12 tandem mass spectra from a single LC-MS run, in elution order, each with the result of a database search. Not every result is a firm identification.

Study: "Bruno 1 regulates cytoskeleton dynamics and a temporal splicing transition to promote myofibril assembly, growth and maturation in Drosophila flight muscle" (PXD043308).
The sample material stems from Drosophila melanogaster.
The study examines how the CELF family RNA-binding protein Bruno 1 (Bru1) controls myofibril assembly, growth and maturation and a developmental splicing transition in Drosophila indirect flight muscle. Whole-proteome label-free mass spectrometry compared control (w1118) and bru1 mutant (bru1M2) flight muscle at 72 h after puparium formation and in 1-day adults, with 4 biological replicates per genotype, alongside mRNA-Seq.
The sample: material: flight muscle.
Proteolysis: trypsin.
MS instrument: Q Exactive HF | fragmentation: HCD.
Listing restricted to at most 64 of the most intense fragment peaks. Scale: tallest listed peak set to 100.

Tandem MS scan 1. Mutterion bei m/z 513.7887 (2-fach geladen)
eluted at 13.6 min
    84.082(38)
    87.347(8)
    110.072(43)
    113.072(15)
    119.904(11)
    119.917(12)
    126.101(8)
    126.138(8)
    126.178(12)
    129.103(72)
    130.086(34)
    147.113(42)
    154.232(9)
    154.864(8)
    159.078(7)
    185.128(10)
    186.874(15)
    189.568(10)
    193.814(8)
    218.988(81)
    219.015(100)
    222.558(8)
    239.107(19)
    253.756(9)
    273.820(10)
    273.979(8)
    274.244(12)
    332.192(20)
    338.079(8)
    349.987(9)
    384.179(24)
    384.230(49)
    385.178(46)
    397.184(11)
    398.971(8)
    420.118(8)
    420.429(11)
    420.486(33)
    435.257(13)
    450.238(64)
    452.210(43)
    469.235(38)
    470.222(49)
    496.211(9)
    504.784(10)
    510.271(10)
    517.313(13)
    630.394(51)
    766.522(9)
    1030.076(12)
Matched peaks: 147.113 y1 +K, 332.192 y4 +GGA, 517.313 y5 +K(cam), 630.394 y6 +L, 384.230 y7++ +H, 159.078 b2 +AS, 397.184 b4 +TH, 510.271 b5 +L, 129.103 y1-H2O, 130.086 y1-NH3, 504.784 prec-H2O++, 84.082 imm K-NH3, 110.072 imm H
Assignment: ASTHLK(cam)GGAK
Assignment confidence: medium, 75%
Next best: something else (very low, 25%)

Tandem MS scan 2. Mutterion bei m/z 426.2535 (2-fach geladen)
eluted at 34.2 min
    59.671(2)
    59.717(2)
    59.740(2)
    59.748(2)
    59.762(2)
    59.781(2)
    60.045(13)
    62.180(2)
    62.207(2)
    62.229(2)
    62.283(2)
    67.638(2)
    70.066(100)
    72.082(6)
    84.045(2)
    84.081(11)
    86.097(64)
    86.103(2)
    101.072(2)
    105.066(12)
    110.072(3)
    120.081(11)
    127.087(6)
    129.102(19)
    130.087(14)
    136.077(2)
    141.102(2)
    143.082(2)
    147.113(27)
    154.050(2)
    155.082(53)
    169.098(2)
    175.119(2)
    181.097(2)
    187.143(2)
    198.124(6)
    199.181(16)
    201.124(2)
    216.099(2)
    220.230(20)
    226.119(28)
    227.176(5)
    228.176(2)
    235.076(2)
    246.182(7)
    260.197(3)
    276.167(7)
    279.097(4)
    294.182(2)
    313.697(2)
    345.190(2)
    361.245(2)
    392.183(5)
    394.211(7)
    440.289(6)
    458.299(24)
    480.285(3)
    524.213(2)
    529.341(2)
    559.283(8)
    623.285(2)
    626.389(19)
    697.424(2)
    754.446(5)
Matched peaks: 147.113 y1 +K, 260.197 y2 +L, 361.245 y3 +T, 458.299 y4 +P, 626.389 y6 +PA, 313.697 y6++, 697.424 y7 +A, 754.446 y8 +G, 155.082 b2 +PG, 226.119 b3 +A, 394.211 b5 +PA, 129.102 y1-H2O, 130.087 y1-NH3, 440.289 y4-H2O, 127.087 a2, 198.124 a3, 141.102 int AP-CO, 169.098 int AP, 480.285 int PAPTL, 70.066 imm P, 84.081 imm K-NH3, 86.097 imm L/I
Assignment: PGAPAPTLK
Assignment confidence: high, 99%

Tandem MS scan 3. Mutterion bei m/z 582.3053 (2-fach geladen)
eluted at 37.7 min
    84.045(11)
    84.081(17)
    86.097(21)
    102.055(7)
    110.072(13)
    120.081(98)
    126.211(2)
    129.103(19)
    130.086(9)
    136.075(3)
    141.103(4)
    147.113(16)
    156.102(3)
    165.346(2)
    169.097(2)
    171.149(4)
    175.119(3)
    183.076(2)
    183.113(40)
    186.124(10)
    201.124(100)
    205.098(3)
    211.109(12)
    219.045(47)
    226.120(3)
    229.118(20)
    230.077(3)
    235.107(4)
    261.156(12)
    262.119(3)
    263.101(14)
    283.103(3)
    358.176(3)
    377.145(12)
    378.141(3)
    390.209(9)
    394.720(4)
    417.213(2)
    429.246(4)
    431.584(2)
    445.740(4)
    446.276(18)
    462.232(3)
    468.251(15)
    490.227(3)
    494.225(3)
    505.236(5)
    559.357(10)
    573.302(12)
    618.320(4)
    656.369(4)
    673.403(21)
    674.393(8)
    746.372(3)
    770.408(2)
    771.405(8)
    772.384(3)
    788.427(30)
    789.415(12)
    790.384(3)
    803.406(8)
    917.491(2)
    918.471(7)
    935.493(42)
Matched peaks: 147.113 y1 +K, 261.156 y2 +N, 446.276 y3 +K(cam), 559.357 y4 +L, 673.403 y5 +N, 788.427 y6 +D, 394.720 y6++, 935.493 y7 +F, 468.251 y7++, 229.118 b2 +EV, 129.103 y1-H2O, 130.086 y1-NH3, 429.246 y3-NH3, 656.369 y5-NH3, 770.408 y6-H2O, 771.405 y6-NH3, 917.491 y7-H2O, 918.471 y7-NH3, 211.109 b2-H2O, 358.176 b3-H2O, 102.055 a1, 201.124 a2, 573.302 prec-H2O++, 230.077 int DN, 235.107 int FD-CO, 263.101 int FD, 377.145 int FDN, 490.227 int FDNL, 84.045 imm E-H2O, 84.081 imm K-NH3, 86.097 imm L/I, 120.081 imm F
Assignment: EVFDNLK(cam)NK
Assignment confidence: fairly high, 90%

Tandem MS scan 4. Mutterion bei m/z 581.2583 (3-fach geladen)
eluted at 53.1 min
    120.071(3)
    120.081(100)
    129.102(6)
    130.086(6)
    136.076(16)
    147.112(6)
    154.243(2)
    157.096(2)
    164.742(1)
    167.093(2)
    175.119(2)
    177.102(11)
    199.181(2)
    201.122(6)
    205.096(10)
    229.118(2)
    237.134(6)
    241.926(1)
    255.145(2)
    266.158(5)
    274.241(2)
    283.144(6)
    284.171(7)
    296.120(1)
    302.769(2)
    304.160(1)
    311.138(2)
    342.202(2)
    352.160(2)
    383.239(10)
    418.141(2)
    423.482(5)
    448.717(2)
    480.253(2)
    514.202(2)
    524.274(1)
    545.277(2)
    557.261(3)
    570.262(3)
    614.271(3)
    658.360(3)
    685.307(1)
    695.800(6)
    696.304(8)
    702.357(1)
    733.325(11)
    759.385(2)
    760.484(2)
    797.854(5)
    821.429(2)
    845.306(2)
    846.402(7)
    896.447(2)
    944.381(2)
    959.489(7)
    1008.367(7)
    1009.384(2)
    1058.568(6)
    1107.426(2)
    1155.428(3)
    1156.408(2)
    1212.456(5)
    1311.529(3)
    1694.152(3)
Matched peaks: 147.112 y1 +K, 284.171 y2 +H, 383.239 y3 +V, 702.357 y6 +GFD, 896.447 y7 +H(cam), 448.717 y7++, 614.271 y10++ +DTD, 695.800 y11++ +Y, 797.854 y13++ +GF, 205.096 b2 +FG, 352.160 b3 +F, 129.102 y1-H2O, 130.086 y1-NH3, 266.158 y2-H2O, 480.253 y4-H2O, 177.102 a2, 237.134 int VH, 283.144 int FY-CO, 311.138 int FY, 514.202 int DH(cam)GF, 120.081 imm F, 136.076 imm Y, 696.304 y11++ isotope
Assignment: FGFYDTDH(cam)GFDVHK
Assignment confidence: low, 60%
Next best: FGFYDTDHGFD(cam)VHK (very low, 15%); something else (very low, 25%)

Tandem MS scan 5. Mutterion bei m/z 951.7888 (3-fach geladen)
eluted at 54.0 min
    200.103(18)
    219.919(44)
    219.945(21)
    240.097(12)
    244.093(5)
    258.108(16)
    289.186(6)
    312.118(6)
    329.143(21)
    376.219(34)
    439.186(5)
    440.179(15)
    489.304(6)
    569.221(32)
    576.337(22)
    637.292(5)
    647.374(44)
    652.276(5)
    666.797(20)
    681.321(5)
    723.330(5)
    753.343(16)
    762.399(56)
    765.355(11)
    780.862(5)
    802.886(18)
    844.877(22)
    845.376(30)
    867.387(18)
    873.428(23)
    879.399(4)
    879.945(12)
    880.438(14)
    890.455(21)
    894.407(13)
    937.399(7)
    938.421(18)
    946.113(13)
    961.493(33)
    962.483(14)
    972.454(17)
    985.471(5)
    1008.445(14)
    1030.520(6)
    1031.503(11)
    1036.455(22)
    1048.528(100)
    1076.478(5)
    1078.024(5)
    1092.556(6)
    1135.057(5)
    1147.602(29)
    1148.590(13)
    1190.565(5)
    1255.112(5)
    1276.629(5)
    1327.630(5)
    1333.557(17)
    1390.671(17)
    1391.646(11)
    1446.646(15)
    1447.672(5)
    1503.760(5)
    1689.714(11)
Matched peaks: 289.186 y3 +AAK, 376.219 y4 +S, 489.304 y5 +I, 576.337 y6 +S, 647.374 y7 +A, 762.399 y8 +N(deam), 890.455 y9 +Q, 961.493 y10 +A, 1048.528 y11 +S, 1147.602 y12 +V, 1276.629 y13 +E, 1390.671 y14 +N, 1503.760 y15 +L, 1078.024 y21++, 1327.630 y25++, 200.103 b2 +QA, 329.143 b3 +E, 873.428 y9-NH3, 1030.520 y11-H2O, 1031.503 y11-NH3, 1190.565 y23-NH3++, 312.118 b3-NH3, 439.186 b4-H2O, 440.179 b4-NH3, 569.221 b5-NH3, 681.321 b6-H2O, 753.343 b7-NH3, 867.387 b8-H2O, 938.421 b9-H2O, 1076.478 b10-NH3, 1333.557 b12-NH3, 666.797 b12-H2O++, 1446.646 b13-NH3, 723.330 b13-H2O++, 780.862 b14-NH3++, 1689.714 b15-NH3, 844.877 b15-H2O++, 845.376 b15-NH3++, 894.407 b16-H2O++, 946.113 prec-NH3+++, 240.097 int EQ-H2O, 244.093 int NE, 258.108 int EQ
Assignment: QAEQELADAHEQLNEVSAQN(deam)ASISAAK
Assignment confidence: high, 99%

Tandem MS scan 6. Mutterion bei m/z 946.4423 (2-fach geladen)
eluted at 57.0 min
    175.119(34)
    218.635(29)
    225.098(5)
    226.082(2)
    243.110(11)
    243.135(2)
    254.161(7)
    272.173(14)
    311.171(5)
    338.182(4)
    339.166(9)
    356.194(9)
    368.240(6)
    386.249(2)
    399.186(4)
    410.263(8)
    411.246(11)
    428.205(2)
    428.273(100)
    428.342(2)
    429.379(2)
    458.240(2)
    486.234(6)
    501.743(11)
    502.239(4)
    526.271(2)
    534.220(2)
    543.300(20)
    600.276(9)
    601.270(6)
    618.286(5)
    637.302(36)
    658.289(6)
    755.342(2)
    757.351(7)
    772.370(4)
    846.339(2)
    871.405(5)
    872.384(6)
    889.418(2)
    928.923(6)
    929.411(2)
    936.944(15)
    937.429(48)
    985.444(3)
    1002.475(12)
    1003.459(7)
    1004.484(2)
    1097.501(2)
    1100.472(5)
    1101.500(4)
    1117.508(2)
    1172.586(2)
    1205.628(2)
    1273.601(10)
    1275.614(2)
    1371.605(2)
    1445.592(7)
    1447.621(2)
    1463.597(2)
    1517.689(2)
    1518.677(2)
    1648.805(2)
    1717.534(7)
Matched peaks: 175.119 y1 +R, 428.273 y3 +PR, 543.300 y4 +D, 772.370 y6 +ND, 1002.475 y8 +MV, 501.743 y8++, 1117.508 y9 +D, 1273.601 y11 +GV, 637.302 y11++, 243.110 b2 +QN, 356.194 b3 +L, 618.286 b5 +FD, 889.418 b8 +GVD, 1463.597 b13, 410.263 y3-H2O, 411.246 y3-NH3, 526.271 y4-NH3, 755.342 y6-NH3, 985.444 y8-NH3, 1100.472 y9-NH3, 1371.605 y12-NH3, 1517.689 y13-H2O, 1518.677 y13-NH3, 225.098 b2-H2O, 226.082 b2-NH3, 338.182 b3-H2O, 339.166 b3-NH3, 486.234 b4-NH3, 600.276 b5-H2O, 601.270 b5-NH3, 658.289 b6-NH3, 757.351 b7-NH3, 871.405 b8-H2O, 872.384 b8-NH3, 1101.500 b10-H2O, 1445.592 b13-H2O, 936.944 prec-H2O++, 937.429 prec-NH3++, 254.161 int PR
Assignment: QNLFDGVDMVNDDPRR isolated at M+1
Assignment confidence: high, 99%

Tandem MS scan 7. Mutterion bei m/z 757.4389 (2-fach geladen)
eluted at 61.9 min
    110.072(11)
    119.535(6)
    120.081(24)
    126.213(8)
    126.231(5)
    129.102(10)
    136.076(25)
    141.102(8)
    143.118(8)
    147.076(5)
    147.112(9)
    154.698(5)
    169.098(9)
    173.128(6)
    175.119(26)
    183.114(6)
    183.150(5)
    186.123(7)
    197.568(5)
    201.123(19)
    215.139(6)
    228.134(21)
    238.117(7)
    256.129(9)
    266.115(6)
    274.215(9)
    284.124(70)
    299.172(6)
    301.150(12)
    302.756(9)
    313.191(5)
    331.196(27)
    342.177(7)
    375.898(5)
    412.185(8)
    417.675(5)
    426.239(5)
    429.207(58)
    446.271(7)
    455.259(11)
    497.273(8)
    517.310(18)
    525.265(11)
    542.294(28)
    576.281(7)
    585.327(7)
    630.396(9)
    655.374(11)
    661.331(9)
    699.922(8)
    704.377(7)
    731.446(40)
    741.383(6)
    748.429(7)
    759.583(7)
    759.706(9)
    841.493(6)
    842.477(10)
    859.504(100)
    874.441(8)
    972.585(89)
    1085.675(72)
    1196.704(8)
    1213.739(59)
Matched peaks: 175.119 y1 +R, 446.271 y4 +ASI, 517.310 y5 +A, 630.396 y6 +L, 731.446 y7 +T, 859.504 y8 +Q, 972.585 y9 +I, 1085.675 y10 +L, 1213.739 y11 +Q, 699.922 y12++ +K(cam), 301.150 b2 +DK(cam), 429.207 b3 +Q, 542.294 b4 +L, 655.374 b5 +I, 841.493 y8-H2O, 842.477 y8-NH3, 1196.704 y11-NH3, 284.124 b2-NH3, 412.185 b3-NH3, 525.265 b4-NH3, 748.429 prec-H2O++, 173.128 int SI-CO, 183.114 int SI-H2O, 201.123 int SI, 215.139 int TL
Assignment: DK(cam)QLIQTLAASIR
Assignment confidence: low, 60%
Next best: (cam)-DKQLIQTLAASIR (very low, 15%); something else (very low, 25%)

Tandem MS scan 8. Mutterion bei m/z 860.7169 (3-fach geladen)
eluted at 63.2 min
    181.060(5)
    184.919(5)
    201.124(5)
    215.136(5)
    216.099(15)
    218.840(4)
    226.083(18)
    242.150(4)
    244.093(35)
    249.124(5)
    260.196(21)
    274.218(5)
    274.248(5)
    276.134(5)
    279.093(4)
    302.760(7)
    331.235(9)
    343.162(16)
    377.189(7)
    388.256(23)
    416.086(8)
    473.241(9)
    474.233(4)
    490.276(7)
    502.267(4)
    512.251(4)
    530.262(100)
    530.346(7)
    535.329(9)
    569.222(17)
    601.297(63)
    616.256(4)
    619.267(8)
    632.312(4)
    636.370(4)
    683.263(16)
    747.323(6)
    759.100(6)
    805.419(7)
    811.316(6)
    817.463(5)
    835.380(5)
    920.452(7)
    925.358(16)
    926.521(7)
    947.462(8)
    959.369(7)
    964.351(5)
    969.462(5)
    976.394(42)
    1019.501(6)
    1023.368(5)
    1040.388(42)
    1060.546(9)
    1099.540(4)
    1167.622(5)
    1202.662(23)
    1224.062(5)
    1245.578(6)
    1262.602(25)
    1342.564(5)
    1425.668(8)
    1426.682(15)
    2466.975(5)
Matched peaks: 569.222 y4, 683.263 y5 +N, 811.316 y6 +Q, 925.358 y7 +N, 1040.388 y8 +D, 244.093 b2 +NE, 343.162 b3 +V, 947.462 b9, 474.233 b9++, 1060.546 b10 +L, 1262.602 b12 +SD, 1425.668 b13 +Y, 619.267 y5-CH4SO, 747.323 y6-CH4SO, 976.394 y8-CH4SO, 1023.368 y8-NH3, 226.083 b2-H2O, 1245.578 b12-NH3, 216.099 a2, 490.276 int PAHAL, 1426.682 b13 isotope
Assignment: NEVDPAHALLSDYIDNQNSC(cam)M(ox)R isolated at M+2
Assignment confidence: high, 99%

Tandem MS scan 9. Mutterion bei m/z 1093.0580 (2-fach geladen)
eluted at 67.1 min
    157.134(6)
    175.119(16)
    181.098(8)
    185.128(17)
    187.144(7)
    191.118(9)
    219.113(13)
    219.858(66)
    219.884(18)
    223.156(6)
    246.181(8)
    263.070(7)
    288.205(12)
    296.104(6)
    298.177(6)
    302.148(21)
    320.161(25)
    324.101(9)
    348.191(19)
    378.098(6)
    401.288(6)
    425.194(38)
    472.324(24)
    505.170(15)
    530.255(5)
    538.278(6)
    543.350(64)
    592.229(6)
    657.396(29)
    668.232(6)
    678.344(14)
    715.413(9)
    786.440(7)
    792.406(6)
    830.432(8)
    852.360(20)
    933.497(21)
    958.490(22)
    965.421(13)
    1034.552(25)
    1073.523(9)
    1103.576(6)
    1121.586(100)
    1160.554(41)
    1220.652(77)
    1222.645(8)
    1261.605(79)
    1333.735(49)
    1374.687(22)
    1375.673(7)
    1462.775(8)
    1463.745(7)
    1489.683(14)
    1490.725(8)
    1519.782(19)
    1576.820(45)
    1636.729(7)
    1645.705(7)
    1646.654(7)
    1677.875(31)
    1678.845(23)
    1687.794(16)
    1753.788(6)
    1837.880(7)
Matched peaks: 246.181 y2 +VK, 543.350 y5 +PSL, 657.396 y6 +N, 786.440 y7 +E, 933.497 y8 +F, 1034.552 y9 +T, 1121.586 y10 +S, 1220.652 y11 +V, 1333.735 y12 +I, 1462.775 y13 +E, 1519.782 y14 +G, 1576.820 y15 +G, 1677.875 y16 +T, 1837.880 y17 +C(cam), 185.128 b2 +LA, 348.191 b3 +Y, 852.360 b8, 1103.576 y10-H2O, 830.432 y16-H2O++, 157.134 a2, 296.104 int YC(cam)-CO, 298.177 int PSL, 324.101 int YC(cam)
Assignment: LAYC(cam)TGGEIVSTFENPSLVK
Assignment confidence: fairly high, 90%

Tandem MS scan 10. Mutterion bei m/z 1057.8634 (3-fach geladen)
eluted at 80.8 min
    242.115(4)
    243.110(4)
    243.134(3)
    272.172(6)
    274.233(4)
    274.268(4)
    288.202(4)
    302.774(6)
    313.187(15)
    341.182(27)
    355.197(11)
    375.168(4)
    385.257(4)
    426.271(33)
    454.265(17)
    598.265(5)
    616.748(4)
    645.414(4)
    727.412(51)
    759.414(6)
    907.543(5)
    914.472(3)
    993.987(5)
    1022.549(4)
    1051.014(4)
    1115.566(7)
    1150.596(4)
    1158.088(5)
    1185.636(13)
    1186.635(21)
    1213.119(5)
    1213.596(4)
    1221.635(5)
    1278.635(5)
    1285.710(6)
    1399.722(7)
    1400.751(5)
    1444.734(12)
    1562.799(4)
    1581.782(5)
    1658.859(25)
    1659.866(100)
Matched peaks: 727.412 y6, 1115.566 y10, 1444.734 y13 +SEI, 1581.782 y14 +H, 1051.014 y18++, 1158.088 y20++ +TL, 1278.635 y22++ +IQ, 1399.722 y24++ +NQ, 243.134 b2 +EL, 355.197 y6-H2O++, 1213.119 y21-H2O++, 1213.596 y21-NH3++, 598.265 b5-H2O
Assignment: ELMNQIQTLLN(deam)QYHSEIATTDPELVNR
Assignment confidence: low, 45%
Next best: ELMNQIQTLLNQ(deam)YHSEIATTDPELVNR (very low, 25%); something else (very low, 30%)

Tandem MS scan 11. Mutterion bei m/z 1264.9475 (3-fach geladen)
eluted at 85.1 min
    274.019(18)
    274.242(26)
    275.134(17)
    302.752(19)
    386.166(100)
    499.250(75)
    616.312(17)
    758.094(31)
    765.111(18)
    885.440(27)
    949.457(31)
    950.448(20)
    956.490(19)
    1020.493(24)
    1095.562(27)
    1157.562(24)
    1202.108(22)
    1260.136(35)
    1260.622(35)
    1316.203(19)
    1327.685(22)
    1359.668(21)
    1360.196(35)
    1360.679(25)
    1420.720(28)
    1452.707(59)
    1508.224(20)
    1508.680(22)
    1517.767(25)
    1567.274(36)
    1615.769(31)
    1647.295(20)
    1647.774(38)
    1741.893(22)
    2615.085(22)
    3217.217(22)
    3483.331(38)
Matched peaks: 949.457 y9, 1020.493 y10 +A, 1157.562 y11 +H, 1202.108 y23++, 1359.668 y26++ +SLD, 1452.707 y28++ +GE, 1567.274 y30++ +TQ, 1647.295 y31++ +C(cam), 386.166 b4, 499.250 b5 +L, 956.490 y10-CH4SO, 1327.685 y26-CH4SO++, 1420.720 y28-CH4SO++, 1508.224 y29-NH3++
Assignment: DAAQLC(cam)TQGESLDTLGMFIALTGLQHAGQAM(ox)NTGVR isolated at M+1
Assignment confidence: fairly high, 90%

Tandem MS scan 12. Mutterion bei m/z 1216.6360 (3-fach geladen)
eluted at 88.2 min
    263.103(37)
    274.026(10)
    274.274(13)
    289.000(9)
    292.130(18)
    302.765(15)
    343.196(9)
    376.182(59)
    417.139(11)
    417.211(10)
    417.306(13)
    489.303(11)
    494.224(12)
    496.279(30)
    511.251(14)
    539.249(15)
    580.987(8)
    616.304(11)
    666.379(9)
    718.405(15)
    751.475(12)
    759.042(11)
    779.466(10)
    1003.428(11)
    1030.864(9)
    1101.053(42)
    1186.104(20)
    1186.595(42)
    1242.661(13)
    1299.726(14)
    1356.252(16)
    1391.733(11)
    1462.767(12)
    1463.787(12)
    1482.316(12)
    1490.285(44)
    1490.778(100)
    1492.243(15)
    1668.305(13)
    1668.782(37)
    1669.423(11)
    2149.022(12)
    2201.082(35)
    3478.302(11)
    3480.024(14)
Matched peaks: 489.303 y5, 718.405 y7 +TQ, 1391.733 y13, 1462.767 y14 +A, 2201.082 y21, 1101.053 y21++, 1186.104 y23++ +GL, 1242.661 y24++ +I, 1490.285 y29++, 263.103 b2 +FD, 376.182 b3 +L, 539.249 b4 +Y, 511.251 a4, 343.196 int LTQ, 496.279 int PGDLL, 1490.778 y29++ isotope
Assignment: FDLYQPGDLLIGLPSSGLHC(cam)AGFNEILTQLAASK isolated at M+2
Assignment confidence: fairly high, 90%